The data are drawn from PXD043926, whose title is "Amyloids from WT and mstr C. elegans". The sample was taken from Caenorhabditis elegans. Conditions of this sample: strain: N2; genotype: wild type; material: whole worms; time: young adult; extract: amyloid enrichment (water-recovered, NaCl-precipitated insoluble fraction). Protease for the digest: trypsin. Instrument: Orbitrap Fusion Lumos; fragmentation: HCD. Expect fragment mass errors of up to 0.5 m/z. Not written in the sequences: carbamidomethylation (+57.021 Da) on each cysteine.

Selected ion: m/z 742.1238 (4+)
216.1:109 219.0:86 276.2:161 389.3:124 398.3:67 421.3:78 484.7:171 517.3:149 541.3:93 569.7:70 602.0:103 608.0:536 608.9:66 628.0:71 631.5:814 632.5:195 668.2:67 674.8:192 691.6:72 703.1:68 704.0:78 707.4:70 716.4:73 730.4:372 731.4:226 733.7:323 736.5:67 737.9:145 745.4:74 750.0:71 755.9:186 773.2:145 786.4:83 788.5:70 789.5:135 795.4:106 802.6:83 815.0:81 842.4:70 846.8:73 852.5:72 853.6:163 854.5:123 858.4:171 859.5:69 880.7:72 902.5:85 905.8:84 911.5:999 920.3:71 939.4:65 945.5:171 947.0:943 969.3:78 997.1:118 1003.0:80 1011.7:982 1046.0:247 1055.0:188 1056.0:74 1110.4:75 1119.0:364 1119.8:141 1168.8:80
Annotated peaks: {"y2 +TR": 276.2, "y3 +L": 389.3, "y4 +Q": 517.3, "y6 +VN": 730.4, "y7 +Q": 858.4, "y8 +S": 945.5, "b7": 795.4, "b7(2+)": 398.3, "b8 +G": 852.5, "b15(2+)": 853.6, "b16(3+) +D": 608.0, "b20(2+)": 1119.0, "a9": 939.4, "y5 or b17(3+)": 631.5, "b19-NH3(2+) or b19-H2O(2+)": 1046.0, "p-H2O(4+)": 737.9, "y6 13C": 731.4, "y7 13C": 859.5}
Plausible peptides:
1. GRLHSEN(deam)GDLVRQLEDAESQVNQLTR 0.85
PTMs: deamidation on N7
Elemental formula: C121H201N41O46
Mass error: +0.4 ppm
Intensity explained: 35%
Bonds covered: 10 of 25
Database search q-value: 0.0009
Source protein: Myosin-4 (unc-54, P02566)
Residues: 1287-1312